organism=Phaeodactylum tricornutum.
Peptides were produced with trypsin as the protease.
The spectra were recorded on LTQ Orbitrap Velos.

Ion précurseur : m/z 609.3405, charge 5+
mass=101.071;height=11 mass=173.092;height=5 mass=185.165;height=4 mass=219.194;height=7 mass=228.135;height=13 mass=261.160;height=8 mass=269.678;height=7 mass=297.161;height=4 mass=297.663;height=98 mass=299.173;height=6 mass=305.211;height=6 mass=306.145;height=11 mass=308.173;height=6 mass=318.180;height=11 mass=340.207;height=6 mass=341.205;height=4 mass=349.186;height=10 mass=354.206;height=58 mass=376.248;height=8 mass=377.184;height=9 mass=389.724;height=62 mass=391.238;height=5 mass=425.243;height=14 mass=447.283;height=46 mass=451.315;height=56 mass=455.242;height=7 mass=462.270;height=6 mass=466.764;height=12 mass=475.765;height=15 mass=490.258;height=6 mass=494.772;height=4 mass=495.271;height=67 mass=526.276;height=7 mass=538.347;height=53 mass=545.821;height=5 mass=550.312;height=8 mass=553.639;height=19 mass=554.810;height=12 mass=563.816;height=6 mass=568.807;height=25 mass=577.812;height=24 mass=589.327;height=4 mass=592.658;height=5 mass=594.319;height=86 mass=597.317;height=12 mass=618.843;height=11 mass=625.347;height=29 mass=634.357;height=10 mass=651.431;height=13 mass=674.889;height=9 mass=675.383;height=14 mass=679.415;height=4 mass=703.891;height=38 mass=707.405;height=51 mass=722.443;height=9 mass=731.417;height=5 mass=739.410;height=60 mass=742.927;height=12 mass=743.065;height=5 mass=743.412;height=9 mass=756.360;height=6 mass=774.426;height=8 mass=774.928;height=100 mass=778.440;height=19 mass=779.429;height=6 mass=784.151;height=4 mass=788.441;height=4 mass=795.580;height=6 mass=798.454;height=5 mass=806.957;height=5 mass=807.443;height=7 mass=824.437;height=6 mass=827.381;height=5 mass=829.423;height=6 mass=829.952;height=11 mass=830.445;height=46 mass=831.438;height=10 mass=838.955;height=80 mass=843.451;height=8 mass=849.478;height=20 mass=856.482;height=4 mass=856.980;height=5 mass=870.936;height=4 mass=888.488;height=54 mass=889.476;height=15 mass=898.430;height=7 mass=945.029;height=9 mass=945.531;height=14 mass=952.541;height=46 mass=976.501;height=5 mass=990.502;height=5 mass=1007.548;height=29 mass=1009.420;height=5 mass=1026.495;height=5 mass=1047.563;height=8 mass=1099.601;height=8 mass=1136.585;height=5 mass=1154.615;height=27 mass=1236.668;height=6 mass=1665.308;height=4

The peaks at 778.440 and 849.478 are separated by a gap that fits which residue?
Here the gap is 71.038, a match for alanine (A) with its residue mass of 71.037.

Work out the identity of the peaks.
m/z 451.315: y1
m/z 538.347: y2
m/z 269.678: y2++
m/z 651.431: y3
m/z 952.541: y6
m/z 1099.601: y7
m/z 550.312: y7++
m/z 1236.668: y8
m/z 618.843: y8++
m/z 675.383: y9++
m/z 703.891: y10++
m/z 739.410: y11++
m/z 774.928: y12++
m/z 838.955: y13++
m/z 888.488: y14++
m/z 592.658: y14+++
m/z 945.029: y15++
m/z 779.429: y20+++
m/z 376.248: b1
m/z 447.283: b2
m/z 594.319: b3
m/z 707.405: b4
m/z 778.440: b5
m/z 849.478: b6
m/z 1007.548: b8
m/z 1154.615: b9
m/z 742.927: y12-CH4SO++
m/z 806.957: y13-CH4SO++
m/z 829.952: y13-H2O++
m/z 830.445: y13-NH3++
m/z 173.092: AT internal
m/z 228.135: VQ internal
m/z 261.160: FI internal
m/z 299.173: VQA internal
m/z 306.145: TGF internal
m/z 308.173: GIH internal
m/z 318.180: GFI internal
m/z 377.184: ATGF internal
m/z 455.242: GIHF internal
m/z 495.271: IHFP internal
m/z 101.071: immonium Q
m/z 305.211: tag ion
m/z 945.531: y15++ 13C

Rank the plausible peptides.
(itraq8)-AAM(ox)LAATGFIVQAAGIHFPGM(ox)LSK(itraq8)
Estimated confidence: 99%
Also possible: none